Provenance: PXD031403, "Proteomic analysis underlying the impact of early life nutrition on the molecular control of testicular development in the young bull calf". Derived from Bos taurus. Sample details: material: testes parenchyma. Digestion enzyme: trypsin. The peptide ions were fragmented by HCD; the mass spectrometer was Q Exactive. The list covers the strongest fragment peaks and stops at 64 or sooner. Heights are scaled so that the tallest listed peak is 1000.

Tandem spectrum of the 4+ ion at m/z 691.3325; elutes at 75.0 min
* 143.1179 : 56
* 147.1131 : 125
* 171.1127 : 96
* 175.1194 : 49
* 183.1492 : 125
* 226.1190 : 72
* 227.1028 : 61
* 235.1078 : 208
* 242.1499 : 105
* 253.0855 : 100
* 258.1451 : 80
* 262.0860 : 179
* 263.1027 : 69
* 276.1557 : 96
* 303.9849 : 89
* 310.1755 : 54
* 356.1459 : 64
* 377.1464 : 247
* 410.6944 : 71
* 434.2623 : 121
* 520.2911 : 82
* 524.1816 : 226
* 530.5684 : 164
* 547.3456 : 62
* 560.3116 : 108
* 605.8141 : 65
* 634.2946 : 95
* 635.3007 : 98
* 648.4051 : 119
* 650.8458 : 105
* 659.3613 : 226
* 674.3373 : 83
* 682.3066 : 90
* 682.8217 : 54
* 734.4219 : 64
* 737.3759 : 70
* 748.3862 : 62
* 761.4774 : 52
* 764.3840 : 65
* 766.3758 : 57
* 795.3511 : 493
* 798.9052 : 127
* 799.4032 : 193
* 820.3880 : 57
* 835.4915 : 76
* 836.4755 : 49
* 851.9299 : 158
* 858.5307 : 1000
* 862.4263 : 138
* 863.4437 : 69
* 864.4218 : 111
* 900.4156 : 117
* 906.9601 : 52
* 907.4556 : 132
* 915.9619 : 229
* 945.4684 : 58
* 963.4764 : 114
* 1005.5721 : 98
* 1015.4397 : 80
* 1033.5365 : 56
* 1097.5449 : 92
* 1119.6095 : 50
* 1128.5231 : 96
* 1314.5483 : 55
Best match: KLDDYLNTPLPEEIDADTRGDDEK (90%)
Theoretical neutral mass: 2761.2930 Da
Precursor mass error: +2.8 ppm
Intensity explained: 25%
Protein match: Chloride intracellular channel protein 5 (CLIC5, P35526)
Annotation:
147.1131,y1
276.1557,y2
820.3880,y7
410.6944,y7++
682.3066,y12++
795.3511,y14++
530.5684,y14+++
900.4156,y16++
634.2946,y17+++
635.3007,b5
748.3862,b6
862.4263,b7
963.4764,b8
258.1451,y2-H2O
945.4684,b8-H2O
356.1459,internal PEE